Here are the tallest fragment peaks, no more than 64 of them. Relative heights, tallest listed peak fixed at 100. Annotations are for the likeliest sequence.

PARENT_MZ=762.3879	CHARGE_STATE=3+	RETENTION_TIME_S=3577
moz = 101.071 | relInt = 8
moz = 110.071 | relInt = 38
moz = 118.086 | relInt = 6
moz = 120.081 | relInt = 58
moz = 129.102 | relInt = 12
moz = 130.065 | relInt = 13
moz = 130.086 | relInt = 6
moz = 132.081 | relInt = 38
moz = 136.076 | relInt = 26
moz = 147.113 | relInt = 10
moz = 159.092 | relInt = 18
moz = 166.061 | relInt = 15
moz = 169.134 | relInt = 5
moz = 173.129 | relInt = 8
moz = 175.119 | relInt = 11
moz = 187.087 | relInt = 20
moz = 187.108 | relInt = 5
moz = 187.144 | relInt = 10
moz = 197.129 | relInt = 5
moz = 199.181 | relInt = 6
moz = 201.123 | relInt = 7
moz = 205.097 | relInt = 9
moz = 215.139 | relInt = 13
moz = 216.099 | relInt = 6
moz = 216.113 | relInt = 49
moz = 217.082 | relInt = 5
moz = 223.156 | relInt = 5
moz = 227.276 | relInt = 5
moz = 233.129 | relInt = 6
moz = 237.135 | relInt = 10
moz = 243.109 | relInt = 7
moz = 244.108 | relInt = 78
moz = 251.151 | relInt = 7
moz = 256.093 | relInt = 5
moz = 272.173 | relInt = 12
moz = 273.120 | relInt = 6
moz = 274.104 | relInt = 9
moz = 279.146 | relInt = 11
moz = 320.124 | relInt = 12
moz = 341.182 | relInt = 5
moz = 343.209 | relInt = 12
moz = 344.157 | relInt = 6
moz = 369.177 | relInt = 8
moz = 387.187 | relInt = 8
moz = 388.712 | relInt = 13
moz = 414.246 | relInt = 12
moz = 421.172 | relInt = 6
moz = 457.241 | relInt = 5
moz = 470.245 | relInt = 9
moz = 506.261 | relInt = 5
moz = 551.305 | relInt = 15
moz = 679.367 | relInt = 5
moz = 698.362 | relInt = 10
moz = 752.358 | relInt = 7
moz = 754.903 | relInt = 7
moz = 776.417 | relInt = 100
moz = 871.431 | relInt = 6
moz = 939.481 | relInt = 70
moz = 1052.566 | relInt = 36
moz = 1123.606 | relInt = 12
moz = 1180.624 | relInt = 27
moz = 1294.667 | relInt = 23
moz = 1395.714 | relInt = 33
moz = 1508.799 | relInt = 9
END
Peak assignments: y1+ +R (175.119), y2+ +P (272.173), y3+ +A (343.209), y4+ +A (414.246), y5+ +H (551.305), y6+ +Q (679.367), y7+ +P (776.417), y7++ (388.712), y8+ +Y (939.481), y8++ (470.245), y9+ +I (1052.566), y10+ +A (1123.606), y11+ +G (1180.624), y12+ +N (1294.667), y13+ +T (1395.714), y13++ (698.362), y14+ +L (1508.799), y14++ (754.903), b2+ +GW (244.108), a2+ (216.113), internal TL-CO (187.144), internal TL-H2O (197.129), internal FG (205.097), internal TL (215.139), internal TN (216.099), internal DT (217.082), internal NGA (243.109), internal GDT-H2O (256.093), internal TNG (273.120), internal GDT (274.104), internal FGD (320.124), internal TNGA (344.157), internal GDTL (387.187), internal FGDT (421.172), imm(Q) (101.071), imm(H) (110.071), imm(F) (120.081), imm(Y) (136.076), imm(W) (159.092)
Interpretation: GWFGDTLLTNGAIYPQHAAPR (very strong, 99%)
Modified residues: none
Calculated mass: 2284.1389 Da
Precursor error: +1.3 ppm
Intensity explained: 78%
Cleavages seen: 15 of 20
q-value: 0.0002

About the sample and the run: Digest: trypsin. The fragments were produced by HCD.